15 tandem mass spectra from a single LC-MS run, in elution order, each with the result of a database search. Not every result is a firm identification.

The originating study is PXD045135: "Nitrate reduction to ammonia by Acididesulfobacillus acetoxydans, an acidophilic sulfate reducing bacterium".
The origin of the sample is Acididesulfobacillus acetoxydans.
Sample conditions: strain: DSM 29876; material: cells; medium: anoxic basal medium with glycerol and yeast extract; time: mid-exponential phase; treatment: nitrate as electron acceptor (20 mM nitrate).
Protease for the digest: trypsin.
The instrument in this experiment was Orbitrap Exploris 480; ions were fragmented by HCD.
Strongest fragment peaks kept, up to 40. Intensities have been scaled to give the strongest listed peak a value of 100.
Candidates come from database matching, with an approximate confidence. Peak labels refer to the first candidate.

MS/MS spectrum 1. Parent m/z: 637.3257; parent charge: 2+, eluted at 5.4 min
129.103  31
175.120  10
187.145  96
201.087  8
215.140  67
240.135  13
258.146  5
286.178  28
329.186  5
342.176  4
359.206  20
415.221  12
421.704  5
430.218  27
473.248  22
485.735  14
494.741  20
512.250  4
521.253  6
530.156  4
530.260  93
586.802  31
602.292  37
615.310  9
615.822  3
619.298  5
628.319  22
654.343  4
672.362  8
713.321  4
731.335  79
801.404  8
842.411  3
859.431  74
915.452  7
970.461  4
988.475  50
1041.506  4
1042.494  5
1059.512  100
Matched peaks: 175.120 y1 | 359.206 y3 | 473.248 y4 | 602.292 y5 | 731.335 y6 | 859.431 y7 | 430.218 y7(2+) | 988.475 y8 | 494.741 y8(2+) | 1059.512 y9 | 530.260 y9(2+) | 586.802 y10(2+) | 215.140 b2 | 286.178 b3 | 415.221 b4 | 672.362 b6 | 801.404 b7 | 915.452 b8 | 342.176 y3-17 | 713.321 y6-18 | 842.411 y7-17 | 421.704 y7-17(2+) | 970.461 y8-18 | 485.735 y8-18(2+) | 1041.506 y9-18 | 1042.494 y9-17 | 521.253 y9-18(2+) | 654.343 b6-18 | 187.145 a2 | 628.319 prec-18(2+) | 201.087 AE internal | 240.135 EK-18 internal | 258.146 EK internal | 329.186 AEK internal
Possible sequences:
1. TLAEKEENPSR (confidence 99%)
Share of listed intensity explained: 94%
Residues the ladder does not order: P9-S10

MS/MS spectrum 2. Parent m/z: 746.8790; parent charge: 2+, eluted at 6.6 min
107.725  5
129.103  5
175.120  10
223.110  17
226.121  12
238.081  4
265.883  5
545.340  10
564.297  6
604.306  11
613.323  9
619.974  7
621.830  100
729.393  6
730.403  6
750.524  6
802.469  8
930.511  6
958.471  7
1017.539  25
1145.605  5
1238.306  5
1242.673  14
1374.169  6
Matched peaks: 175.120 y1 | 930.511 y8 | 1017.539 y9 | 1145.605 y10 | 621.830 y11(2+) | 564.297 y10-18(2+) | 223.110 a2 | 226.121 PQ internal
Possible sequences:
1. SYPQSEAKEQAVR (confidence 90%)
Share of listed intensity explained: 61%
Residues the ladder does not order: S1-Y2, E6-V12

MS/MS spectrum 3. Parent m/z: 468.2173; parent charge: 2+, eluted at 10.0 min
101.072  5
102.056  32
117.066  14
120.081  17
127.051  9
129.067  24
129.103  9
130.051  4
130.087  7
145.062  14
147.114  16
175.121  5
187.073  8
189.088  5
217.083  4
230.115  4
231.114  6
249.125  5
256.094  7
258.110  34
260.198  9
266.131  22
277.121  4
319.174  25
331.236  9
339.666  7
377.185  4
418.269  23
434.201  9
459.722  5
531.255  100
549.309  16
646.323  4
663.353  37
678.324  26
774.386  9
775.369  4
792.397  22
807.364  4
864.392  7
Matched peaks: 175.121 y1 | 319.174 y3 | 434.201 y4 | 531.255 y5 | 266.131 y5(2+) | 678.324 y6 | 339.666 y6(2+) | 807.364 y7 | 864.392 y8 | 129.067 b2 | 258.110 b3 | 101.072 a2 | 230.115 a3 | 117.066 GS-28 internal | 127.051 GS-18 internal | 145.062 GS internal | 187.073 GE internal | 249.125 EF-28 internal | 277.121 EF internal | 102.056 Imm-E | 120.081 Imm-F
Possible sequences:
1. AGEFPDGSR (confidence 99%)
Share of listed intensity explained: 65%
Residues the ladder does not order: G7-S8

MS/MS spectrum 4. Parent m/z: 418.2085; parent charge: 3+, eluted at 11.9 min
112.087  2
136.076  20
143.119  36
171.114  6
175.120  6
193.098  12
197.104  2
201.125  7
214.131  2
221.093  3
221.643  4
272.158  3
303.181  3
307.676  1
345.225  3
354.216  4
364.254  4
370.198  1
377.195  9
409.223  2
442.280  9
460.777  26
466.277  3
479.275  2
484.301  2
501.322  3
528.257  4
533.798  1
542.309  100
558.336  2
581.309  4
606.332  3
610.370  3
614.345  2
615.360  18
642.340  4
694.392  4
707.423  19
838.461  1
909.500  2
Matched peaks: 466.277 y3 | 581.309 y4 | 694.392 y5 | 112.087 Imm-R-17 | 136.076 Imm-Y
Possible sequences:
1. DGDTAVIDYRK (confidence 90%)
Share of listed intensity explained: 9%
Residues the ladder does not order: D1-V6, Y9-K11

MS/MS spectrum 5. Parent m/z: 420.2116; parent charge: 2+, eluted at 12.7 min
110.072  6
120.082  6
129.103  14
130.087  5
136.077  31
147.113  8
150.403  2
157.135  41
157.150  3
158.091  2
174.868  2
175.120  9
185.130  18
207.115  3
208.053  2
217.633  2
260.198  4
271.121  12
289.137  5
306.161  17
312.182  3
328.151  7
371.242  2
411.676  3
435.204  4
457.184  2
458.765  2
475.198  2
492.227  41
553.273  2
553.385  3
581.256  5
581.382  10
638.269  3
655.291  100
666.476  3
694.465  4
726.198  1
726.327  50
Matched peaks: 175.120 y1 | 306.161 y2 | 435.204 y3 | 492.227 y4 | 655.291 y5 | 328.151 y5(2+) | 726.327 y6 | 185.130 b2 | 158.091 y1-17 | 289.137 y2-17 | 475.198 y4-17 | 638.269 y5-17 | 157.135 a2 | 136.077 Imm-Y
Possible sequences:
1. LAYGEMR (confidence 99%)
Share of listed intensity explained: 75%
Residues the ladder does not order: none

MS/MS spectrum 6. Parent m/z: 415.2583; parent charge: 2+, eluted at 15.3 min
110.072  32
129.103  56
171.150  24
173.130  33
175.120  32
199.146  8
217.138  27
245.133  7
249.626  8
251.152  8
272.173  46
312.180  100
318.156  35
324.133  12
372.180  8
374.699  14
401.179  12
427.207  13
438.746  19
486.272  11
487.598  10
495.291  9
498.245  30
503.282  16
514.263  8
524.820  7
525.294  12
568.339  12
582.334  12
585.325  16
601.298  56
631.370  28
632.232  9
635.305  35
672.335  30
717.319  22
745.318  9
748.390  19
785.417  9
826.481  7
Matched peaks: 631.370 y5 | 199.146 b2 | 129.103 y1-18 | 171.150 a2
Possible sequences:
1. VVIEEIK (confidence 60%)
Likely also present: SLREDALKLHADHR, 4+, precursor 415.98. Ions: 175.120 y1 | 312.180 y2 | 427.207 y3 | 498.245 y4 | 601.298 b5 | 635.305 y5 | 672.335 b6 | 748.390 y6 | 785.417 b7

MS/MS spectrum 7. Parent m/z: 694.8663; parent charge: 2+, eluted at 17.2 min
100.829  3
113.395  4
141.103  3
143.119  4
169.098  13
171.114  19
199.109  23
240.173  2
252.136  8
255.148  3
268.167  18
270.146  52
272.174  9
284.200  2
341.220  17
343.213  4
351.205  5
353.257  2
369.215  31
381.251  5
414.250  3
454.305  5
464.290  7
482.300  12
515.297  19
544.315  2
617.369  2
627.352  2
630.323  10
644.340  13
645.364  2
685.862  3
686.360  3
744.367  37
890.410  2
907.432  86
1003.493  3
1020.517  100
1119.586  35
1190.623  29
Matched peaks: 272.174 y2 | 343.213 y3 | 414.250 y4 | 515.297 y5 | 630.323 y6 | 744.367 y7 | 907.432 y8 | 1020.517 y9 | 1119.586 y10 | 1190.623 y11 | 644.340 y12(2+) | 199.109 b2 | 270.146 b3 | 369.215 b4 | 482.300 b5 | 645.364 b6 | 255.148 y2-17 | 890.410 y8-17 | 1003.493 y9-17 | 252.136 b3-18 | 351.205 b4-18 | 464.290 b5-18 | 627.352 b6-18 | 171.114 a2 | 341.220 a4 | 454.305 a5 | 617.369 a6 | 685.862 prec-18(2+) | 141.103 PA-28 internal | 169.098 PA internal | 268.167 PAV internal | 284.200 AVL internal | 381.251 PAVL internal | 544.315 PAVLY internal | 686.360 prec-18(2+) M+1
Possible sequences:
1. TPAVLYNDTAAPR (confidence 99%)
Share of listed intensity explained: 97%
Residues the ladder does not order: P12-R13

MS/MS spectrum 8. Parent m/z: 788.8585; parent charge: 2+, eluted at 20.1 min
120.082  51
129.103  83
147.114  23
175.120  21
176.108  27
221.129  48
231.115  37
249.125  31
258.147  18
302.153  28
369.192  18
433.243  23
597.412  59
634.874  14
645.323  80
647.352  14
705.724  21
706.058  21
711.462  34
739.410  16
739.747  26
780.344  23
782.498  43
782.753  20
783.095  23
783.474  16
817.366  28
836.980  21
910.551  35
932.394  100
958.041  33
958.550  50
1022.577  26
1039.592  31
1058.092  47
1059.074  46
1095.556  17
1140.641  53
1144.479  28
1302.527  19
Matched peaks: 147.114 y1 | 433.243 y4 | 645.323 y6 | 369.192 b3 | 817.366 b6 | 932.394 b7 | 1144.479 b9 | 129.103 y1-18 | 258.147 y2-17 | 780.344 prec-17(2+) | 120.082 Imm-F
Possible sequences:
1. RPDFWDDPDSAQK (confidence 99%)
Share of listed intensity explained: 35%
Residues the ladder does not order: R1-D3, F4-D6, P8-D9, S10-Q12
Likely also present: FTAEGGKYAGLKTEQANPVILR, 3+, precursor 788.43. Ions: 175.120 y1 | 249.125 b2 | 597.412 y5 | 782.498 y7 | 910.551 y8 | 1039.592 y9 | 1095.556 b11 | 1140.641 y10

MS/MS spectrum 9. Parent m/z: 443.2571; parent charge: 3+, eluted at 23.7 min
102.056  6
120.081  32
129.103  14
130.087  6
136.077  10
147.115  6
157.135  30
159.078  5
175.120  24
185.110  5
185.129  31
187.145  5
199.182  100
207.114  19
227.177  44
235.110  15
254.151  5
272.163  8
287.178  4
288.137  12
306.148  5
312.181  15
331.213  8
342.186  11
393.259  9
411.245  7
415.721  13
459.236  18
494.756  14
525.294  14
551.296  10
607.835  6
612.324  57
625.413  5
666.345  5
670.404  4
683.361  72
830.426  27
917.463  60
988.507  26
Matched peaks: 175.120 y1 | 312.181 y2 | 411.245 y3 | 525.294 y4 | 612.324 y5 | 683.361 y6 | 342.186 y6(2+) | 830.426 y7 | 415.721 y7(2+) | 917.463 y8 | 459.236 y8(2+) | 988.507 y9 | 494.756 y9(2+) | 551.296 y10(2+) | 607.835 y11(2+) | 227.177 b2 | 666.345 y6-17 | 199.182 a2 | 157.135 LA-28 internal | 159.078 AS internal | 185.129 LA internal | 207.114 SF-28 internal | 235.110 SF internal | 254.151 LAS-18 internal | 272.163 LAS internal | 288.137 ASF-18 internal | 306.148 ASF internal | 120.081 Imm-F
Possible sequences:
1. IILASFASNVHR (confidence 99%)
Share of listed intensity explained: 89%
Residues the ladder does not order: none

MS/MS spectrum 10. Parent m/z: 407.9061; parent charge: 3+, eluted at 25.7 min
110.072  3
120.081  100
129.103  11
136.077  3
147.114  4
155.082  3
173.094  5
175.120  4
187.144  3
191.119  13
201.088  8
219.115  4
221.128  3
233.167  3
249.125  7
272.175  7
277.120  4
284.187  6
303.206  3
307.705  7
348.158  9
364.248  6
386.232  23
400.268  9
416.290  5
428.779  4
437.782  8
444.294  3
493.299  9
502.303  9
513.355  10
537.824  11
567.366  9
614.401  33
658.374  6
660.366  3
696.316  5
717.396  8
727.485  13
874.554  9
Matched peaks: 175.120 y1 | 272.175 y2 | 400.268 y3 | 513.355 y4 | 614.401 y5 | 307.705 y5(2+) | 727.485 y6 | 364.248 y6(2+) | 874.554 y7 | 437.782 y7(2+) | 502.303 y8(2+) | 537.824 y9(2+) | 219.115 b2 | 348.158 b3 | 428.779 y7-18(2+) | 493.299 y8-18(2+) | 191.119 a2 | 173.094 AE-28 internal | 201.088 AE internal | 249.125 EF-28 internal | 277.120 EF internal | 120.081 Imm-F
Possible sequences:
1. FAEFLTIKPR (confidence 99%)
Share of listed intensity explained: 74%
Residues the ladder does not order: none

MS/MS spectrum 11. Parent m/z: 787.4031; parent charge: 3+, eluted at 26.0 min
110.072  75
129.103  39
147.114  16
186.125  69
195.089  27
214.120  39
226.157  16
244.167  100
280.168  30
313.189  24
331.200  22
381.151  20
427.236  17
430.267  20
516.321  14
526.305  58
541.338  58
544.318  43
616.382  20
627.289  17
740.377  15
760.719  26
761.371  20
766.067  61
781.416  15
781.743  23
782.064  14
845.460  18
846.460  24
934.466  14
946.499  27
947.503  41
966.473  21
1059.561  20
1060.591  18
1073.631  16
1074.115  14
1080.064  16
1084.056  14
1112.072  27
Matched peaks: 147.114 y1 | 244.167 y2 | 331.200 y3 | 430.267 y4 | 761.371 y13(2+) | 1112.072 y20(2+) | 195.089 b2 | 381.151 b4 | 627.289 b6 | 740.377 b7 | 129.103 y1-18 | 226.157 y2-18 | 313.189 y3-18 | 1080.064 y20-64(2+) | 766.067 prec-64(3+) | 110.072 Imm-H
Possible sequences:
1. HGADFVLVAPNRIDYM[Oxidation]DVSPK (confidence 99%)
Share of listed intensity explained: 44%
Residues the ladder does not order: A3-D4, F5-V6, A9-D17

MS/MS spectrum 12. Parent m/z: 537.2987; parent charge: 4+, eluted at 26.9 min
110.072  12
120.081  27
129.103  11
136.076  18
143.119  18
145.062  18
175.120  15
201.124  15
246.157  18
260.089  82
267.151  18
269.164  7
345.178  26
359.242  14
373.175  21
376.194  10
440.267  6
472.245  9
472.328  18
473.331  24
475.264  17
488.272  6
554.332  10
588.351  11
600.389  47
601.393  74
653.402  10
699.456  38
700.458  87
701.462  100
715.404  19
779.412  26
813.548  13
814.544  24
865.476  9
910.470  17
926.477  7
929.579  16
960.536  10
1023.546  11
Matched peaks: 715.404 y6 | 554.332 b6 | 653.402 b7 | 129.103 y1-18 | 926.477 y8-18 | 136.076 Imm-Y
Possible sequences:
1. KSGIPAVYLSWTQPEDVKK (confidence 60%)
Likely also present: SGDIVQILAR, 2+, precursor 536.31. Ions: 145.062 b2 | 175.120 y1 | 246.157 y2 | 260.089 b3 | 359.242 y3 | 373.175 b4 | 699.456 y6

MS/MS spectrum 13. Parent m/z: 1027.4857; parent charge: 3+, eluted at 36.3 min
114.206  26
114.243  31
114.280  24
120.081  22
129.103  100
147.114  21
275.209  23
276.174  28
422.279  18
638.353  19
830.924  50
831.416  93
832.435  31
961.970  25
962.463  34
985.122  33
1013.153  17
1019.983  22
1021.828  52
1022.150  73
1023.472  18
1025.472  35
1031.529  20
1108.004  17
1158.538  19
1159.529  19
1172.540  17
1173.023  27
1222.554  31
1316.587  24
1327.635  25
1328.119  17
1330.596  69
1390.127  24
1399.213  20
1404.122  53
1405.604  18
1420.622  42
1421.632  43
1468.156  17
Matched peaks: 147.114 y1 | 275.209 y2 | 422.279 y3 | 638.353 y5 | 1031.529 y8 | 830.924 y13(2+) | 961.970 y15(2+) | 1158.538 b12 | 1420.622 b14 | 1025.472 b19(2+) | 129.103 y1-18 | 120.081 Imm-F | 1421.632 b14 M+1
Possible sequences:
1. ATSGNNRLGGDDFDQRVMDYMVSEFKK (confidence 90%)
Share of listed intensity explained: 34%
Residues the ladder does not order: A1-D12, F13-D14, Q15-D19, Y20-V22, S23-E24

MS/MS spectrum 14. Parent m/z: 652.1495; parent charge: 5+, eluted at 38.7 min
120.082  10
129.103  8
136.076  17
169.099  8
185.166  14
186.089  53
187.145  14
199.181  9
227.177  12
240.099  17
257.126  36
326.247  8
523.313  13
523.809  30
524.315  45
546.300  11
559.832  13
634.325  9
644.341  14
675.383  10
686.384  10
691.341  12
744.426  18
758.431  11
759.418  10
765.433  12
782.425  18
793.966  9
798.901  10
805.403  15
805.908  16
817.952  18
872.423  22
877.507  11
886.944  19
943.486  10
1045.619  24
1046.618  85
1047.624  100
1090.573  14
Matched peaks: 805.403 y13(2+) | 886.944 y14(2+) | 943.486 y15(2+) | 691.341 b6 | 686.384 b13(2+) | 136.076 Imm-Y | 805.908 y13(2+) M+1
Possible sequences:
1. DIHPEVGKIPAITLYDIDDLREVVDQHR (confidence 60%)

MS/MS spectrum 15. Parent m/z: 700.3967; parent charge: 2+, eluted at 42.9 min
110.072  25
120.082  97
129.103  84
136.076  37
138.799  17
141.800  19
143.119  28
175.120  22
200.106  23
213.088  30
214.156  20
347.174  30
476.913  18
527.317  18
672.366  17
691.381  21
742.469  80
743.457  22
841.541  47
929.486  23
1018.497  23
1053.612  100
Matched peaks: 175.120 y1 | 742.469 y6 | 841.541 y7 | 1053.612 y9 | 527.317 y9(2+) | 200.106 b2 | 347.174 b3 | 691.381 prec-18(2+) | 213.088 PD internal | 120.082 Imm-F
Possible sequences:
1. QAFPDVPLMLLR (confidence 90%)
Share of listed intensity explained: 58%
Residues the ladder does not order: Q1-A2, P4-D5, P7-L11